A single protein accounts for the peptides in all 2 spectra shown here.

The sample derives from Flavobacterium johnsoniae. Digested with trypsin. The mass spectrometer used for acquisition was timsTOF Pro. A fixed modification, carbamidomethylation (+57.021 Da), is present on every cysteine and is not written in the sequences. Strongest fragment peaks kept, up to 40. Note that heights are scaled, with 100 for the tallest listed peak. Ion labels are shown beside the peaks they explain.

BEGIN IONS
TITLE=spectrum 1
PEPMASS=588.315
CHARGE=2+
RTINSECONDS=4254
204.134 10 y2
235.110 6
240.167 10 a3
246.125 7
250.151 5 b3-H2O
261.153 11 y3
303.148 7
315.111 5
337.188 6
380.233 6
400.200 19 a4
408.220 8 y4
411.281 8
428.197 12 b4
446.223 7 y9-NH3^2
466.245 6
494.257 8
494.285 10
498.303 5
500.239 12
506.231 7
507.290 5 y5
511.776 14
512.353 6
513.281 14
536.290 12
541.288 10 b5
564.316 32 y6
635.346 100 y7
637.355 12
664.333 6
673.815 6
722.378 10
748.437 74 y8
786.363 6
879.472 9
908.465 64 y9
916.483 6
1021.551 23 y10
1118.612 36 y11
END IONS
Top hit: GPLCIAGVFGGK [almost certain, 99%]

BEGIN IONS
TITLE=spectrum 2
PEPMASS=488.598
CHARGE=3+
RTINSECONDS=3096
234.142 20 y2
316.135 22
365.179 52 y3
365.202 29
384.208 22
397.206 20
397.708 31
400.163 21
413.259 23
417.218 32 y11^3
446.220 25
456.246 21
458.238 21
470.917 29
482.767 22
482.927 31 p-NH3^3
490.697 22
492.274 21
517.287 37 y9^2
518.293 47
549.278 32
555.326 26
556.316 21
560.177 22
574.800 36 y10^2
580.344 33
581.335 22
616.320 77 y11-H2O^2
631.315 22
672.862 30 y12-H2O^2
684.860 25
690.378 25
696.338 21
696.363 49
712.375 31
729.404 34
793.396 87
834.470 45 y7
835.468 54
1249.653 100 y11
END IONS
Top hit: TLTDAQIDKIMSK [almost certain, 99%]

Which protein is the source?
Phenylalanine--tRNA ligase beta subunit (pheT, A0A1M5SIL1).

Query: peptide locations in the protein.
GPLCIAGVFGGK (322-333), TLTDAQIDKIMSK (780-792).

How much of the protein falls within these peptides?
25 of 806 residues, which is 3%.